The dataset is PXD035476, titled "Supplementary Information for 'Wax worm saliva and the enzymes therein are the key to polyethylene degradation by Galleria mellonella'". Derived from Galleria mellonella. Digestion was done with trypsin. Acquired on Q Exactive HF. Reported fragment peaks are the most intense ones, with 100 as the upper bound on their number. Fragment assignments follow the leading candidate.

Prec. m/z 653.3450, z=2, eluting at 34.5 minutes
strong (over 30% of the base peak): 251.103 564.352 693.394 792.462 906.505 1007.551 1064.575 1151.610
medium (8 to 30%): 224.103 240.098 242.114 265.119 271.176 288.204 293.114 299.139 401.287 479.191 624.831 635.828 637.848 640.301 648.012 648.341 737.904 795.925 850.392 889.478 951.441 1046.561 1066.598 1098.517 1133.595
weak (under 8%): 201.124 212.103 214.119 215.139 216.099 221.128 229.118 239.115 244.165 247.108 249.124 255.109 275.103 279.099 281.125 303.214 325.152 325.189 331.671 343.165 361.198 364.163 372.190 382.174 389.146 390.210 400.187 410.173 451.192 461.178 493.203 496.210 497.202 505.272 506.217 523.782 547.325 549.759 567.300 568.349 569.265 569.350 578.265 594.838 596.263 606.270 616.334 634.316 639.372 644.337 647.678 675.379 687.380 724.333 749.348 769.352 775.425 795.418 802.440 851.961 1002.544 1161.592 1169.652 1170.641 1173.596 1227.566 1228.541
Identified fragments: 288.20 = y(2) +LR, 401.29 = y(3) +L, 564.35 = y(4) +Y, 693.39 = y(5) +E, 792.46 = y(6) +V, 906.51 = y(7) +N, 1007.55 = y(8) +T, 1064.58 = y(9) +G, 1151.61 = y(10) +S, 624.83 = y(11)^2+ +P, 242.11 = b(3) +GPS, 299.14 = b(4) +G, 400.19 = b(5) +T, 271.18 = y(2)-17, 547.33 = y(4)-17, 675.38 = y(5)-18, 889.48 = y(7)-17, 1046.56 = y(9)-18, 523.78 = y(9)-18^2+, 1133.60 = y(10)-18, 567.30 = y(10)-18^2+, 224.10 = b(3)-18, 281.13 = b(4)-18, 382.17 = b(5)-18, 497.20 = b(6)-17, 596.26 = b(7)-17, 724.33 = b(8)-18, 214.12 = a(3), 372.19 = a(5), 644.34 = p-18^2+, 201.12 = internal-VE-28, 216.10 = internal-TN, 229.12 = internal-VE, 265.12 = internal-EY-28, 275.10 = internal-EY-18, 293.11 = internal-EY
Peptide call: GPSGTNVEYLLR
Certainty: 99%
Calculated mass: 1304.6725 Da
Matched intensity: 61%
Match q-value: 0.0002
Species: Galleria mellonella
Stretches of unproven order: L11-R12